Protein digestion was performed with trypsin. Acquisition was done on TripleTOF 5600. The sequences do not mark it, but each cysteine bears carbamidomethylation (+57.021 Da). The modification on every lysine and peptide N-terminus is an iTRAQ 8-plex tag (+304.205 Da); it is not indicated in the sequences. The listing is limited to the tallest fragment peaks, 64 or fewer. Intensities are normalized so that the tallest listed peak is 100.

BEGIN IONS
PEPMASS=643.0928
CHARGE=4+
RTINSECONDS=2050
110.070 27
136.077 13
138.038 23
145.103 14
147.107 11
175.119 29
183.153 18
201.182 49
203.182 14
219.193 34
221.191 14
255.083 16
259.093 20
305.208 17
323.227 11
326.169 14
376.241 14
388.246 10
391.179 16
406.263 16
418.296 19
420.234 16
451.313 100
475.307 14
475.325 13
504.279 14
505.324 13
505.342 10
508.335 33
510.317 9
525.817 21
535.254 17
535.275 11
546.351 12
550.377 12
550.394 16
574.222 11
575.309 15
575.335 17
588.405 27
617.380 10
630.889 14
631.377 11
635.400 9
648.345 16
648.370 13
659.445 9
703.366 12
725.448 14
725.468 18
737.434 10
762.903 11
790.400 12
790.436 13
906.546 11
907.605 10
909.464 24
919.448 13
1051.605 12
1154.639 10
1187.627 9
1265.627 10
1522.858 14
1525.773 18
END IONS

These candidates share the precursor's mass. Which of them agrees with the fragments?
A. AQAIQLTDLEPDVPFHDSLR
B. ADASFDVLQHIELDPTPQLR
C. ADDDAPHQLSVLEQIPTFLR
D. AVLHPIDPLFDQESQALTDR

Answer: D
Matched b and y ions by option: 2 for A, 1 for B, 1 for C and 12 for D.

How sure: high, 99%
Assigned peaks: Imm-H = 110.070; y1 = 175.119; internal PID = 326.169; b2 = 475.325; y4 = 504.279; b7 2+ = 525.817; y5 = 575.309; b3 = 588.405; b9 2+ = 630.889; y6 = 703.366; b4 = 725.468; y7 = 790.400; y8 = 919.448; b11 = 1522.858